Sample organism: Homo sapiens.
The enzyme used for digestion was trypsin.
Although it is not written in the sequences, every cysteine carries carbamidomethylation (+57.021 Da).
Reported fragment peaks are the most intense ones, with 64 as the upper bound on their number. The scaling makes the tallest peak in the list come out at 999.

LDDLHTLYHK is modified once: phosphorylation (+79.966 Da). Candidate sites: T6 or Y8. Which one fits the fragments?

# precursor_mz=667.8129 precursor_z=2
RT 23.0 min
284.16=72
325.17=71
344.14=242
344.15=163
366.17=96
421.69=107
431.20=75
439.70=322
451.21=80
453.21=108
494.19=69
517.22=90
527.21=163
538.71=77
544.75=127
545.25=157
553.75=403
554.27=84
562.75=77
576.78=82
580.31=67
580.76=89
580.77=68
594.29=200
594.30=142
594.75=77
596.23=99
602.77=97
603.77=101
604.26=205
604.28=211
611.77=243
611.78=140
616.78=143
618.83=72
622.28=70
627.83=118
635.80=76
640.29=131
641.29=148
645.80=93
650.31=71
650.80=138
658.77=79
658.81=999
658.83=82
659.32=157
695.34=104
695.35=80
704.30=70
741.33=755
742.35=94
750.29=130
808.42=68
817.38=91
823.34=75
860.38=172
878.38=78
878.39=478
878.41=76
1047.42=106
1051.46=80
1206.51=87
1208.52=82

The position is Y8, as in LDDLHTLY[+79.9663]HK. Evidence: y3 at 527.21, y4 at 640.29 and b6 at 695.34. Fits Y8. Does not fit T6.

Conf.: firm
Assignments: 527.21 is y3 | 640.29 is y4 | 741.33 is y5 | 878.39 is y6 | 439.70 is y6^2+ | 553.75 is y8^2+ | 344.14 is b3 | 594.29 is b5 | 695.34 is b6 | 808.42 is b7 | 1051.46 is b8 | 594.75 is b9^2+ | 622.28 is y4-H2O | 860.38 is y6-H2O | 544.75 is y8-H2O^2+ | 545.25 is y8-NH3^2+ | 602.77 is y9-NH3^2+ | 517.22 is b8-H2O^2+ | 618.83 is parent-H3PO4^2+ | 658.81 is parent-H2O^2+